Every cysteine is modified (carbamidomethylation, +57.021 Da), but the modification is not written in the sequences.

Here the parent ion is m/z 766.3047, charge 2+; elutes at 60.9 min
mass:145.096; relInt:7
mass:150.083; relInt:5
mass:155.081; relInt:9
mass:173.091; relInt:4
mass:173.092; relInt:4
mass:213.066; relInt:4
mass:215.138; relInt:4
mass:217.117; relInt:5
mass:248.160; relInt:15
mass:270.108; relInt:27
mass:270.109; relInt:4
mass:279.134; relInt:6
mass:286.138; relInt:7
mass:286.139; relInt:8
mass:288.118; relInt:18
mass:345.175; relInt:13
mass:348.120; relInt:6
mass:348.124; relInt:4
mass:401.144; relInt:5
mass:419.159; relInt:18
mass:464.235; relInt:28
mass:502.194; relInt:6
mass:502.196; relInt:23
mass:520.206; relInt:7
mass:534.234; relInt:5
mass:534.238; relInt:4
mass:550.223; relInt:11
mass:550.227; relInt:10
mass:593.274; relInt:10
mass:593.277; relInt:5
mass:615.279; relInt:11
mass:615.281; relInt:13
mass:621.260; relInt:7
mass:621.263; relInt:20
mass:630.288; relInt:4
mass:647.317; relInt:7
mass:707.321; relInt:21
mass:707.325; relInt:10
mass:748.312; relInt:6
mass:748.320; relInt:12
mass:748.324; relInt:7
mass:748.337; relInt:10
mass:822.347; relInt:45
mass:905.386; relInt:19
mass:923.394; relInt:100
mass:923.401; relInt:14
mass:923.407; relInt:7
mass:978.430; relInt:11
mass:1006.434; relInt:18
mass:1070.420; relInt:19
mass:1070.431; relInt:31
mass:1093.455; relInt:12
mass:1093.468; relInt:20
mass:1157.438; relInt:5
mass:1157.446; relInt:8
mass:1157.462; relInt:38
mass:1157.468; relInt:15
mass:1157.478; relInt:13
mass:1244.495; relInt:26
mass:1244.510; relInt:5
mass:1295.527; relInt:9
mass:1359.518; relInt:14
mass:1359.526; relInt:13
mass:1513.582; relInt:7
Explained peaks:
145.096,a2
155.081,b2-H2O
173.092,b2
248.160,y2
270.108,b3-H2O
288.118,b3
464.235,y4
593.277,y5
707.321,y6
822.347,y7
905.386,y8-H2O
923.394,y8
1006.434,y9-CH4SO
1070.431,y9
1093.468,y10-CH4SO
1157.462,y10
1244.495,y11
1295.527,y12-CH4SO
1359.518,y12
Call: ATDSSM(+15.99)TDNESETK
Confidence: 99%
Could also be: nothing close
PTMs: oxidation on M6 | Calculated monoisotopic mass: 1530.5992 Da | Matched intensity: 53% | Bond coverage: 10 of 13 | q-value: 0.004 | From protein: ESAT-6-like protein (APY09_04240, A0A0V8RZP9) | Residues: 82-95 | Protein's organism: Schaalia odontolytica | Residues the ladder does not order: A1-T2, S11-E12, T13-K14

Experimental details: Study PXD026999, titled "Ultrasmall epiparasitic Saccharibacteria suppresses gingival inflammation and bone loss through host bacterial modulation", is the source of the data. Sample source (organism): Schaalia odontolytica. The protein sample was treated with trypsin for digestion. The mass spectrometer was Orbitrap Fusion.